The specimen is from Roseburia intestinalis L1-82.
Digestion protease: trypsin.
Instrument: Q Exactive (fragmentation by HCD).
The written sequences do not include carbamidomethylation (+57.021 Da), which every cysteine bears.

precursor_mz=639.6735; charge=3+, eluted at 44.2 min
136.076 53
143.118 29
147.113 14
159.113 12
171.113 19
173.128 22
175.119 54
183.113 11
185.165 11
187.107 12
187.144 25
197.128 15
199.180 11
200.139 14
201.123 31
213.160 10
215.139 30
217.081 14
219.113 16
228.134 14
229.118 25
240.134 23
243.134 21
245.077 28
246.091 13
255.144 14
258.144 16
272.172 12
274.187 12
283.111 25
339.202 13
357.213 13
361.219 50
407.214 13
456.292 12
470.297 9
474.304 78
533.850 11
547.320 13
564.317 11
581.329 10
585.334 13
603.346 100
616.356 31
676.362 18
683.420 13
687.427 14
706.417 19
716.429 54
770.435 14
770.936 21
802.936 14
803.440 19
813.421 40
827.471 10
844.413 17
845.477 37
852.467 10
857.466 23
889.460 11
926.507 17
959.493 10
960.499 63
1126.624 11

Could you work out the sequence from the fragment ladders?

The precursor ion (m/z 639.6735, charge 3+) has a neutral mass of 1915.999 Da.

The y series is read from the C-terminus and starts from water plus a proton (19.018):
y1 175.119: +156.101 = R
y2 274.187: +99.068 = V
y3 361.219: +87.032 = S
y4 474.304: +113.085 = L/I
y5 603.346: +129.042 = E
y6 716.429: +113.083 = L/I
y7 845.477: +129.048 = E
y8 960.499: +115.022 = D
Beyond the last y ion, up to the whole peptide (MH+): 956.51 = residues left unassigned

b series, read from the N-terminus, starting from a proton (1.007):
b2 258.144: +257.137 = a gap consistent with E + K, or R + T
b3 357.213: +99.069 = V
b4 470.297: +113.084 = L/I

Between the cleavages of b 470.297 and y 960.499, by the precursor mass: 487.22 = residues left unassigned

Reading, N- to C-terminus: [257.137]VL[487.22]DELELSVR (unresolved stretches are given as masses). Leu and Ile weigh the same, so both are written L.

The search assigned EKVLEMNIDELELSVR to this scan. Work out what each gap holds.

The gap of 257.137 is EK, calculated 257.138.
The gap of 487.22 is EMNI, calculated 487.210.
The whole peptide comes to 1915.992 Da, against 1915.999 measured.

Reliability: almost certain, 99%
Annotated peaks:
* 175.119 = y1
* 274.187 = y2
* 361.219 = y3
* 474.304 = y4
* 603.346 = y5
* 716.429 = y6
* 845.477 = y7
* 960.499 = y8
* 258.144 = b2
* 357.213 = b3
* 470.297 = b4
* 456.292 = y4-H2O
* 585.334 = y5-H2O
* 240.134 = b2-H2O
* 339.202 = b3-H2O
* 581.329 = b5-H2O
* 159.113 = int(SV-CO)
* 173.128 = int(LS-CO)
* 183.113 = int(LS-H2O)
* 185.165 = int(VL-CO)
* 187.107 = int(SV)
* 200.139 = int(NI-CO)
* 201.123 = int(LS)
* 213.160 = int(VL)
* 215.139 = int(LE-CO)
* 217.081 = int(DE-CO)
* 228.134 = int(NI)
* 229.118 = int(ID)
* 243.134 = int(LE)
* 245.077 = int(DE)
* 246.091 = int(MN)